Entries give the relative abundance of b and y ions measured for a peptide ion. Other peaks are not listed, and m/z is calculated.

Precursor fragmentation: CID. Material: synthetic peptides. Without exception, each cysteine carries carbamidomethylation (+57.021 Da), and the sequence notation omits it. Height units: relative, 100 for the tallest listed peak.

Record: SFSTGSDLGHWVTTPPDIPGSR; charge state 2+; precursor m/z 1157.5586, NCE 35
mz 416.225 intens 12 y4
mz 529.309 intens 44 y5
mz 644.336 intens 6 y6
mz 682.268 intens 3 b7
mz 741.389 intens 4 y7
mz 795.352 intens 2 b8
mz 816.928 intens 2 y15++
mz 838.442 intens 100 y8
mz 852.373 intens 1 b9
mz 939.489 intens 17 y9
mz 946.469 intens 2 y18++
mz 989.432 intens 15 b10
mz 996.992 intens 3 y19++
mz 1026.987 intens 3 b20++
mz 1040.537 intens 38 y10
mz 1139.605 intens 40 y11
mz 1175.512 intens 15 b11
mz 1274.580 intens 23 b12
mz 1325.685 intens 22 y12
mz 1375.628 intens 9 b13
mz 1462.744 intens 6 y13
mz 1476.675 intens 40 b14
mz 1519.765 intens 10 y14
mz 1632.849 intens 8 y15
mz 1785.808 intens 21 b17
mz 1898.892 intens 9 b18

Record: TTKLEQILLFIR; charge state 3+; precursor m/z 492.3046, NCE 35
mz 175.119 intens 2 y1
mz 203.103 intens 2 b2
mz 274.681 intens 8 y4++
mz 288.203 intens 9 y2
mz 331.198 intens 28 b3
mz 351.195 intens 8 b6++
mz 387.765 intens 5 y6++
mz 407.737 intens 35 b7++
mz 435.271 intens 71 y3
mz 444.282 intens 2 b4
mz 451.795 intens 2 y7++
mz 464.279 intens 75 b8++
mz 520.821 intens 39 b9++
mz 548.355 intens 100 y4
mz 573.324 intens 3 b5
mz 594.355 intens 5 b10++
mz 636.906 intens 8 y10++
mz 650.897 intens 2 b11++
mz 661.440 intens 41 y5
mz 687.429 intens 1 y11++
mz 701.383 intens 19 b6
mz 774.524 intens 5 y6
mz 814.467 intens 31 b7
mz 927.551 intens 10 b8

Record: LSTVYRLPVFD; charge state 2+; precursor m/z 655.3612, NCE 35
mz 201.123 intens 3 b2
mz 281.113 intens 36 y2
mz 302.171 intens 3 b3
mz 373.713 intens 3 y6++
mz 380.182 intens 3 y3
mz 401.239 intens 6 b4
mz 417.248 intens 3 b7++
mz 455.245 intens 3 y7++
mz 477.234 intens 54 y4
mz 504.779 intens 4 y8++
mz 515.308 intens 17 b9++
mz 555.303 intens 22 y9++
mz 564.303 intens 7 b5
mz 588.842 intens 100 b10++
mz 590.318 intens 46 y5
mz 598.819 intens 38 y10++
mz 720.404 intens 28 b6
mz 746.420 intens 20 y6
mz 833.488 intens 80 b7
mz 909.483 intens 55 y7
mz 930.541 intens 3 b8
mz 1008.551 intens 10 y8
mz 1029.609 intens 67 b9
mz 1109.599 intens 12 y9
mz 1176.678 intens 3 b10
mz 1196.631 intens 3 y10

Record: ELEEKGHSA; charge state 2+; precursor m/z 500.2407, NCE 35
mz 177.087 intens 14 y2
mz 243.134 intens 13 b2
mz 314.146 intens 17 y3
mz 315.161 intens 3 b5++
mz 371.167 intens 13 y4
mz 372.177 intens 15 b3
mz 379.177 intens 13 y7++
mz 412.201 intens 45 b7++
mz 435.719 intens 15 y8++
mz 455.717 intens 100 b8++
mz 501.219 intens 3 b4
mz 628.305 intens 42 y6
mz 629.314 intens 20 b5
mz 686.336 intens 1 b6
mz 757.348 intens 38 y7
mz 823.394 intens 21 b7

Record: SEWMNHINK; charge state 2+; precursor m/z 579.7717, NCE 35
mz 217.082 intens 9 b2
mz 261.156 intens 14 y2
mz 374.240 intens 9 y3
mz 403.161 intens 20 b3
mz 449.697 intens 1 b7++
mz 471.734 intens 100 y7++
mz 506.719 intens 2 b8++
mz 511.299 intens 13 y4
mz 534.202 intens 5 b4
mz 536.256 intens 6 y8++
mz 625.342 intens 30 y5
mz 648.245 intens 2 b5
mz 756.382 intens 35 y6
mz 785.304 intens 11 b6
mz 898.388 intens 25 b7
mz 942.461 intens 39 y7
mz 1012.431 intens 13 b8

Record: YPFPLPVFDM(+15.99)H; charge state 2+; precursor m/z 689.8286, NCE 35
mz 261.123 intens 20 b2
mz 303.112 intens 20 y2
mz 381.168 intens 3 y6++
mz 408.192 intens 40 b3
mz 418.139 intens 6 y3
mz 437.710 intens 5 y7++
mz 486.236 intens 8 y8++
mz 505.245 intens 2 b4
mz 559.771 intens 79 y9++
mz 565.208 intens 12 y4
mz 608.297 intens 16 y10++
mz 618.329 intens 27 b5
mz 664.276 intens 2 y5
mz 761.329 intens 60 y6
mz 814.450 intens 10 b7
mz 874.413 intens 7 y7
mz 961.518 intens 5 b8
mz 971.466 intens 100 y8
mz 1076.545 intens 35 b9
mz 1118.534 intens 20 y9
mz 1223.581 intens 12 b10

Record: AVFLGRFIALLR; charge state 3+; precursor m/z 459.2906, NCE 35
mz 171.113 intens 9 b2
mz 288.203 intens 2 y2
mz 318.181 intens 6 b3
mz 322.698 intens 1 b6++
mz 396.232 intens 2 b7++
mz 401.287 intens 6 y3
mz 431.265 intens 11 b4
mz 444.793 intens 3 y7++
mz 452.774 intens 1 b8++
mz 472.324 intens 17 y4
mz 473.303 intens 52 y8++
mz 488.287 intens 4 b5
mz 529.845 intens 15 y9++
mz 544.834 intens 3 b10++
mz 585.408 intens 1 y5
mz 603.380 intens 100 y10++
mz 791.456 intens 2 b7

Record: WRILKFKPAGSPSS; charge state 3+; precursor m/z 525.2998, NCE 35
mz 290.135 intens 15 y3
mz 343.188 intens 1 b2
mz 349.229 intens 3 b5++
mz 422.763 intens 8 b6++
mz 434.188 intens 1 y5
mz 439.224 intens 3 y9++
mz 486.811 intens 16 b7++
mz 503.272 intens 4 y10++
mz 505.225 intens 1 y6
mz 535.337 intens 1 b8++
mz 569.356 intens 7 b4
mz 570.856 intens 5 b9++
mz 599.366 intens 7 b10++
mz 602.278 intens 7 y7
mz 642.882 intens 100 b11++
mz 691.409 intens 9 b12++
mz 697.451 intens 7 b5
mz 730.373 intens 3 y8
mz 734.925 intens 66 b13++
mz 844.519 intens 3 b6
mz 877.441 intens 1 y9